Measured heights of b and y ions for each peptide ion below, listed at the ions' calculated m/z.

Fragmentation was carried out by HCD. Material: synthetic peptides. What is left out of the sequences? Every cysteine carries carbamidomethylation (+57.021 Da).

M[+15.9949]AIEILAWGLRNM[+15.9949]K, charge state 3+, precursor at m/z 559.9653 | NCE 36
- 147.11   21.6 "y(1)"
- 219.08   61.1 "b(2)"
- 332.16   54.9 "b(3)"
- 460.74   32.1 "y(7)^2"
- 461.21   11.0 "b(4)"
- 496.26   21.8 "y(8)^2"
- 552.80   34.0 "y(9)^2"
- 564.29   14.1 "y(4)"
- 574.29   5.2 "b(5)"
- 609.34   17.0 "y(10)^2"
- 673.87   17.3 "y(11)^2"
- 677.38   14.5 "y(5)"
- 730.41   10.9 "y(12)^2"
- 734.40   100.0 "y(6)"
- 920.48   70.6 "y(7)"
- 991.51   65.2 "y(8)"
- 1104.60   28.1 "y(9)"

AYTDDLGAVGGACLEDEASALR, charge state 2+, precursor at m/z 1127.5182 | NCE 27
- 175.12   6.7 "y(1)"
- 235.11   4.9 "b(2)"
- 288.20   4.2 "y(2)"
- 336.16   2.1 "b(3)"
- 359.24   3.9 "y(3)"
- 446.27   8.5 "y(4)"
- 451.18   1.9 "b(4)"
- 517.31   5.9 "y(5)"
- 566.21   9.4 "b(5)"
- 646.35   8.7 "y(6)"
- 679.29   8.1 "b(6)"
- 724.35   1.0 "y(14)^2"
- 736.31   8.6 "b(7)"
- 761.38   9.3 "y(7)"
- 788.38   1.7 "y(16)^2"
- 807.35   22.7 "b(8)"
- 844.92   3.5 "y(17)^2"
- 890.42   8.5 "y(8)"
- 906.42   13.8 "b(9)"
- 959.94   1.0 "y(19)^2"
- 963.44   3.9 "b(10)"
- 1003.51   6.0 "y(9)"
- 1010.47   1.6 "y(20)^2"
- 1020.46   2.1 "b(11)"
- 1091.50   1.5 "b(12)"
- 1163.54   14.2 "y(10)"
- 1234.57   9.3 "y(11)"
- 1291.59   20.8 "y(12)"
- 1348.62   100.0 "y(13)"
- 1447.68   33.4 "y(14)"
- 1518.72   10.9 "y(15)"
- 1575.74   29.0 "y(16)"
- 1688.83   3.2 "y(17)"

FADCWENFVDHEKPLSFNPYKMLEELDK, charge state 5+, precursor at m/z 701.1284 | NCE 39
- 147.11   86.5 "y(1)"
- 219.11   100.0 "b(2)"
- 262.14   92.6 "y(2)"
- 334.14   50.6 "b(3)"
- 375.22   53.6 "y(3)"
- 494.17   10.8 "b(4)"
- 504.27   46.1 "y(4)"
- 584.80   7.7 "y(9)^2"
- 633.31   66.1 "y(5)"
- 633.33   66.1 "y(10)^2"
- 690.35   10.2 "y(11)^2"
- 740.05   6.4 "y(18)^3"
- 746.39   44.7 "y(6)"
- 807.40   11.6 "y(13)^2"
- 860.43   8.1 "y(21)^3"
- 877.43   60.1 "y(7)"
- 912.47   14.8 "y(15)^2"
- 976.51   6.4 "y(16)^2"
- 1005.53   49.6 "y(8)"
- 1168.59   18.5 "y(9)"
- 1265.64   35.8 "y(10)"
- 1379.69   6.3 "y(11)"